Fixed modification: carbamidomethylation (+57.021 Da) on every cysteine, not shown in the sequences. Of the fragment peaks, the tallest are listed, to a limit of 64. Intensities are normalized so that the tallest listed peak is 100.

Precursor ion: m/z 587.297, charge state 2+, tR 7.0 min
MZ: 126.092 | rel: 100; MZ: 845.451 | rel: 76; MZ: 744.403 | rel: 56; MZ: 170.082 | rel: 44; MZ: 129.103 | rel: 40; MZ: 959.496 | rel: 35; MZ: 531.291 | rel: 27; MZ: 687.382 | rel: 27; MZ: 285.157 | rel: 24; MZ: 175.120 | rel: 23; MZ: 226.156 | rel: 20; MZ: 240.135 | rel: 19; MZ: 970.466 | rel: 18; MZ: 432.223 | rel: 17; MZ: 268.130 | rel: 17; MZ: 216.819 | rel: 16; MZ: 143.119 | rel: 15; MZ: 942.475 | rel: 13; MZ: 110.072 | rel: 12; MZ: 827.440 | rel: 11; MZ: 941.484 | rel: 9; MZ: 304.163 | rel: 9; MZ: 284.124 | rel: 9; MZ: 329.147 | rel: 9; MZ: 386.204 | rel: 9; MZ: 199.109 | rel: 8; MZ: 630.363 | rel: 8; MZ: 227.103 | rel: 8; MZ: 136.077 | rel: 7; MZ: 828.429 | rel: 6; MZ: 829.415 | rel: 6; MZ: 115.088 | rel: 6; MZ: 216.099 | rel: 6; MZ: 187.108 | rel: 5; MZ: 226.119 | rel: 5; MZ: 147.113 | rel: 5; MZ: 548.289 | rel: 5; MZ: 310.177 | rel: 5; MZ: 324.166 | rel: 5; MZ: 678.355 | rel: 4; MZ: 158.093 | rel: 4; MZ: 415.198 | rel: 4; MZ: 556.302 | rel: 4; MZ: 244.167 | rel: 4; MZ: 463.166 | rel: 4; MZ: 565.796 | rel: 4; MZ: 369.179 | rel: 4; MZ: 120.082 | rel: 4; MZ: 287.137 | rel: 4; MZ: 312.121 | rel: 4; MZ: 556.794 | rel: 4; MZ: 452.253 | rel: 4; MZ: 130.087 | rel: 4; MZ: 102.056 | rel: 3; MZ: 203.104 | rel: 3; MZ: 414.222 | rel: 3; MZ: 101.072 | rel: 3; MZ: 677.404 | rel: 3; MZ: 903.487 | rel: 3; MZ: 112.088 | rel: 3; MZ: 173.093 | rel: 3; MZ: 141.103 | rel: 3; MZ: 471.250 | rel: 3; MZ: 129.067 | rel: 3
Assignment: K[Malonyl]NTGGVVQER
Estimated confidence: almost certain, 99%
Other possibilities: nothing close
Mods: malonylation on K1; Molecular formula: C47H80N16O19; Explained intensity: 44%; Cleavages seen: 9 of 9; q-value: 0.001
Labelled peaks:
ion	m/z
imm. Q	101.07
imm. E	102.06
imm. R-NH3	112.09
y1-NH3	158.09
y1	175.12
a1	187.11
internal NT	216.10
y2-NH3	287.14
y2	304.16
b2-NH3	312.12
b2	329.15
y3-NH3	415.20
y3	432.22
y9-H2O 2+	471.25
y4	531.29
y5	630.36
y6	687.38
y7	744.40
y8-H2O	827.44
y8-NH3	828.43
y8	845.45
y9-H2O	941.48
y9-NH3	942.48
y9	959.50

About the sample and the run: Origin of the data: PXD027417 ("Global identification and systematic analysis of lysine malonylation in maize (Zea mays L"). Sampled organism(s): Zea mays. Recorded for this sample: strain: Qingnong-11; material: young leaves; time: four-leaf stage; setting: greenhouse, 25 °C; extract: anti-malonyllysine antibody enrichment of tryptic peptides. Protease for the digest: trypsin. Fragmentation: HCD; instrument: Q Exactive Plus.